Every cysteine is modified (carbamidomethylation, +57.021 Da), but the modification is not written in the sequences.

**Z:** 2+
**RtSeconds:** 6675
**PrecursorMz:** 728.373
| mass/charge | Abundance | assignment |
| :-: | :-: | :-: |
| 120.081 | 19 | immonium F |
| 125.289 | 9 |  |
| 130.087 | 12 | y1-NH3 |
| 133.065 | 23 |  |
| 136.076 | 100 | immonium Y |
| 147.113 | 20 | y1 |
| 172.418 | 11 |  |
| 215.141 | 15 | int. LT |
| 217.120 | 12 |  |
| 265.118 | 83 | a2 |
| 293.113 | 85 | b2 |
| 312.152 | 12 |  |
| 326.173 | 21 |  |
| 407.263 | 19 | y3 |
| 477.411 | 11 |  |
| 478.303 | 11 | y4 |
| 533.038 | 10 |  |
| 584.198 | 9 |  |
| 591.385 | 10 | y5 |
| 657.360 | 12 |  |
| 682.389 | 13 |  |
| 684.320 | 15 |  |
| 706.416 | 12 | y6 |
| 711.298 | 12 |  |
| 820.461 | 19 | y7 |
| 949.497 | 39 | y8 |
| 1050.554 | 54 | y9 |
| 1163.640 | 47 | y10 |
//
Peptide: YELTENDLAFIK
Reliability: confident, 99%
Modifications: none; Explained intensity: 76%; Protein match: Elongation factor 2b (eef2b, Q6P3J5); Residues: 79-90; Species: Danio rerio; Cleavage: one end was not made by the enzyme; Residues whose order the peaks leave open: Y1-E2, F10-I11

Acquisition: Organism(s): Danio rerio. Conditions of this sample: material: gut; genotype: wild type. Proteins were digested with trypsin. Measured on Orbitrap Exploris 480 (HCD).